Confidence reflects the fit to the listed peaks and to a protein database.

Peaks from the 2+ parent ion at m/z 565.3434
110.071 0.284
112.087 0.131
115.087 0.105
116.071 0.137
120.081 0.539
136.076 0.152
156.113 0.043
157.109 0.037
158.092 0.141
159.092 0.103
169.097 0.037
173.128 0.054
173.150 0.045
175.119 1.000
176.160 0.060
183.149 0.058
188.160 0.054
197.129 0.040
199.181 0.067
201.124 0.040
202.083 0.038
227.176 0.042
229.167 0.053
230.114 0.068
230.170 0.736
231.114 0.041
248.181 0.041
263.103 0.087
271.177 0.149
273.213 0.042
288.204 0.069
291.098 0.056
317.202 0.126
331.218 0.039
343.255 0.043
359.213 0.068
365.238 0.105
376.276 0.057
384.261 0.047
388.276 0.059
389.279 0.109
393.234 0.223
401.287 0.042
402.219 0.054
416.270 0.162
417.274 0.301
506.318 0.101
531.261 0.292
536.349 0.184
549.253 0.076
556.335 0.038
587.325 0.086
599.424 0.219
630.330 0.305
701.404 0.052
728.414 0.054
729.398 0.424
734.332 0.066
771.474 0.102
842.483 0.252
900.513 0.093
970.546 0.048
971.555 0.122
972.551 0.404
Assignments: 175.119 y1, 288.204 y2, 401.287 y3, 599.424 y5, 771.474 y7, 359.213 b1, 531.261 b3, 630.330 b4, 729.398 b5, 842.483 b6, 157.109 y1-H2O, 158.092 y1-NH3, 271.177 y2-NH3, 384.261 y3-NH3, 331.218 a1, 701.404 a5, 556.335 precursor-H2O^2, 112.087 imm(R-NH3), 230.170 tag ion
Leading candidate: (tmt)-EGDVVLIR
Reliability: confident
Modifications: a TMT 6/10/11-plex tag on the N-terminus
Elemental formula: C47[13C]4H89N12[15N]O15
Mass error: +1.5 ppm
Matched intensity: 47%
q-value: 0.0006
Protein match: Dihydroxy-acid dehydratase (ilvD, Q31QL1)
Position in protein: 473-480
Taxon: Synechococcus elongatus
Precursor neutral mass: 1128.672 Da

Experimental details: Species of origin: Synechococcus elongatus PCC 7942 = FACHB-805. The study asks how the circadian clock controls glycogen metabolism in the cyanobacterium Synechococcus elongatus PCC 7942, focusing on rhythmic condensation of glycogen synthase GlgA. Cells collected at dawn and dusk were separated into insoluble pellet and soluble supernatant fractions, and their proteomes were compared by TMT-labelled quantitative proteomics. Pellet and supernatant proteins chloroform-methanol extracted, trypsin digested, TMT labelled and fractionated; nano C18 Reprosil column, 180 min ACN gradient, Orbitrap Fusion Lumos DDA top20 HCD. Sample details: strain: PCC 7942; time: dawn; extract: soluble supernatant fraction. Peptides were generated by digestion with trypsin. Mass spectrometer Orbitrap Fusion Lumos, fragmentation HCD.